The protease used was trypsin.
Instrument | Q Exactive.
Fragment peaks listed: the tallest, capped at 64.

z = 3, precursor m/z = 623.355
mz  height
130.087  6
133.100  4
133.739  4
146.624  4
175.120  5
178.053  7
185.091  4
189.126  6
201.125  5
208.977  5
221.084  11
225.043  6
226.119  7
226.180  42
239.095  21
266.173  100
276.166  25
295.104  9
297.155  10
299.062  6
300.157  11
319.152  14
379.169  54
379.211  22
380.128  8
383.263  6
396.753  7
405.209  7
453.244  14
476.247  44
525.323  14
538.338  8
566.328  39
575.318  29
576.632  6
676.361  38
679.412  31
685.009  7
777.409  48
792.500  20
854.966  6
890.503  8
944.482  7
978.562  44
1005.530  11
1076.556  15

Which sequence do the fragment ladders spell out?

From precursor m/z 623.355 and charge 3+, the neutral mass comes to 1867.043 Da.

The y series goes from the C-terminus, and its starting value is water plus a proton (19.018):
y1 175.120: +156.102 = R
y2 276.166: +101.046 = T
y3 405.209: +129.043 = E
y4 476.247: +71.038 = A
y5 575.318: +99.071 = V
y6 676.361: +101.043 = T
y7 777.409: +101.048 = T
y8 890.503: +113.094 = L/I
y9 1005.530: +115.027 = D
y10 1076.556: +71.026 = A
Last y ion to whole peptide (MH+): 791.49 = an unassigned stretch

b series, N-terminal end first, starting from the mass of a proton (1.007):
b 566.328: +565.321 = an unassigned stretch
b 679.412: +113.084 = L/I
b 792.500: +113.088 = L/I
b 978.562: +186.062 = tentatively W, or A + D, or E + G, order unknown

Result: [565.321 Da]LLADLTTVAETR, incomplete where a mass is shown. Each L may be isoleucine.

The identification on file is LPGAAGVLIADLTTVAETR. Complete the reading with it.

565.321 Da is LPGAAGV, whose residues add up to 565.322.
The whole peptide comes to 1867.041 Da, against 1867.043 measured.

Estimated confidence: secure
Peaks accounted for:
- 175.12: y_1
- 201.13: internal-TV
- 226.12: internal-PGA
- 276.17: y_2
- 297.16: internal-PGAA
- 300.16: internal-IAD
- 383.26: internal-GVLI
- 405.21: y_3
- 453.24: internal-PGAAGV
- 476.25: y_4
- 538.34: a_7
- 566.33: b_7
- 575.32: y_5
- 676.36: y_6
- 679.41: b_8
- 777.41: y_7
- 792.50: b_9
- 890.50: y_8
- 978.56: b_11
- 1005.53: y_9
- 1076.56: y_10